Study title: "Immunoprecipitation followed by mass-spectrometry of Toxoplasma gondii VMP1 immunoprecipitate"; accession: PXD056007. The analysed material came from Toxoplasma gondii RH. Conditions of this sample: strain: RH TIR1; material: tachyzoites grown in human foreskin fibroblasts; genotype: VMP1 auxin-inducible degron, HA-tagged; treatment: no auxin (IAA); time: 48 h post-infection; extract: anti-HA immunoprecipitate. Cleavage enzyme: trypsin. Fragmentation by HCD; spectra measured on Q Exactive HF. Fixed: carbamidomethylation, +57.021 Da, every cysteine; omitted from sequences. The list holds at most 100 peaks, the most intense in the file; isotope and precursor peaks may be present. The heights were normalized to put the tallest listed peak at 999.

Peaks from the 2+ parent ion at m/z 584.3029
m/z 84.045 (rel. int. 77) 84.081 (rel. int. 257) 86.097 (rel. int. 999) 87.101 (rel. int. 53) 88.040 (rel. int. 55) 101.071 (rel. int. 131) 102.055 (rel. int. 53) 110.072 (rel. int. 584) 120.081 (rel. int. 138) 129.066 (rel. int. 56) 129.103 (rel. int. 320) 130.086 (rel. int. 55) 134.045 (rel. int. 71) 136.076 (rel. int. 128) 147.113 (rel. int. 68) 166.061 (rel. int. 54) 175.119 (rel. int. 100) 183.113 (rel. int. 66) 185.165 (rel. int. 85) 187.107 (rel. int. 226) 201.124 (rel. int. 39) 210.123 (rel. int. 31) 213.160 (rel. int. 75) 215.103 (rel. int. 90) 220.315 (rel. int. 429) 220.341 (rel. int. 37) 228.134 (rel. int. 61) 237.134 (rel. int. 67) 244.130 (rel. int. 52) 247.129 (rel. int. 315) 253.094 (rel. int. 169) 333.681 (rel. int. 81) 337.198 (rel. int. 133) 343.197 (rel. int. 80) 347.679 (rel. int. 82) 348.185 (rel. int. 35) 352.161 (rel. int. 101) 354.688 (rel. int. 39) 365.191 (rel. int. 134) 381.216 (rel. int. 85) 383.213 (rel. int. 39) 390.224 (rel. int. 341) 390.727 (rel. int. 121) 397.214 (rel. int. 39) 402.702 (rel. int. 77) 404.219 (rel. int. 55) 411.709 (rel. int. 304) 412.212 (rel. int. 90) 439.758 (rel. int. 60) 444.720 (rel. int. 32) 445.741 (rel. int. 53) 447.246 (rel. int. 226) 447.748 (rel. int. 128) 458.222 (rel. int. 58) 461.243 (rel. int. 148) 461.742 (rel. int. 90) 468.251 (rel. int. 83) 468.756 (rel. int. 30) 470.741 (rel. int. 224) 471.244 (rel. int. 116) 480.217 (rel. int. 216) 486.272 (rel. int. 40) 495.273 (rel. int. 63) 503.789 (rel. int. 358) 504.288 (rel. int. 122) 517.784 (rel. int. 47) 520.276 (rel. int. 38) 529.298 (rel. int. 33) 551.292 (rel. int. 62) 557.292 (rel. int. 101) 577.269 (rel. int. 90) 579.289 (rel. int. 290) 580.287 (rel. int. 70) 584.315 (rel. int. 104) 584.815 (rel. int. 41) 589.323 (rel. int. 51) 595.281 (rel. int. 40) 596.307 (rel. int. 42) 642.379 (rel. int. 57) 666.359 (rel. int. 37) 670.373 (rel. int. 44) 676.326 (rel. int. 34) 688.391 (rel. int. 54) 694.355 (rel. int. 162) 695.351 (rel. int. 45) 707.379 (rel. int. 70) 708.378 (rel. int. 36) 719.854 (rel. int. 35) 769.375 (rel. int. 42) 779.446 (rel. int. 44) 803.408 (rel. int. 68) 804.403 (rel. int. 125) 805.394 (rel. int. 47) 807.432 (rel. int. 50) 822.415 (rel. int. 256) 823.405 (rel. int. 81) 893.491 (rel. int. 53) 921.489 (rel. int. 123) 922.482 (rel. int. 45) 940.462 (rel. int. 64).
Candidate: GAVHDVKDVLD (0.99)
Modified residues: none | Calculated mass: 1166.5932 Da | Share of listed intensity explained: 57% | Backbone bonds with an ion: 9 of 10 | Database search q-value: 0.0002 | Organism: Homo sapiens | Observed mass: 1166.591 Da | Peptide ends: one end was not made by the enzyme
Assignments: 84.081 -> imm. K-NH3, 86.097 -> imm. L/I, 87.101 -> imm. L/I 13C, 88.040 -> imm. D, 101.071 -> a2, 110.072 -> imm. H, 129.066 -> b2, 134.045 -> y1, 185.165 -> internal VL-CO, 187.107 -> internal DV-CO, 210.123 -> b3-H2O, 213.160 -> internal VL, 215.103 -> internal DV, 228.134 -> b3, 237.134 -> internal VH, 244.130 -> internal KD, 247.129 -> y2, 253.094 -> internal HD, 337.198 -> a4, 343.197 -> internal DVK, 352.161 -> internal VHD, 365.191 -> b4, 402.702 -> b8-H2O²⁺, 411.709 -> b8²⁺, 412.212 -> b8²⁺ 13C, 458.222 -> internal DVKD, 461.243 -> b9²⁺, 461.742 -> b9²⁺ 13C, 470.741 -> y8²⁺, 471.244 -> y8²⁺ 13C, 480.217 -> b5, 517.784 -> b10²⁺, 520.276 -> y9²⁺, 551.292 -> a6, 579.289 -> b6, 589.323 -> y5, 670.373 -> y6-H2O, 688.391 -> y6, 707.379 -> b7, 708.378 -> b7 13C, 803.408 -> y7, 804.403 -> b8-H2O, 805.394 -> b8-NH3, 822.415 -> b8, 921.489 -> b9, 940.462 -> y8